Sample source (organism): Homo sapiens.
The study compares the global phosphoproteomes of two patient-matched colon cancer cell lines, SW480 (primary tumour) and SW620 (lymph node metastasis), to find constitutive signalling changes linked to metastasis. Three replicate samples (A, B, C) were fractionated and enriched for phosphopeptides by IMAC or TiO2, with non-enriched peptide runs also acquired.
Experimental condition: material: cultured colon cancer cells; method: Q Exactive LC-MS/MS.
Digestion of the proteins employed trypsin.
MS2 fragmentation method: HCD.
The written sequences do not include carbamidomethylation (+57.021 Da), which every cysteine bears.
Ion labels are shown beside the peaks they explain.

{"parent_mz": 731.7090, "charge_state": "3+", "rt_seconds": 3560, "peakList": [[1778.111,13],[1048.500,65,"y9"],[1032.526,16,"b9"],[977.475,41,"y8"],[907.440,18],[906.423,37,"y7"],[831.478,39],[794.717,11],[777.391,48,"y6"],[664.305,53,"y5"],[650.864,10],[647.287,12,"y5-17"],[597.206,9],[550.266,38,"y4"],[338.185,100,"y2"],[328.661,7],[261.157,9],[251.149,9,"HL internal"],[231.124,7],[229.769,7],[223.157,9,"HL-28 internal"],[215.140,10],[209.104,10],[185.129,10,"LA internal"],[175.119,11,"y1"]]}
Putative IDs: {"FKHLATGNYLAAELNPDYR": "99%"}
Chemical formula: C100H149N27O29 | Mass error: +1.7 ppm | Intensity explained: 75% | Measured neutral mass: 2192.105 Da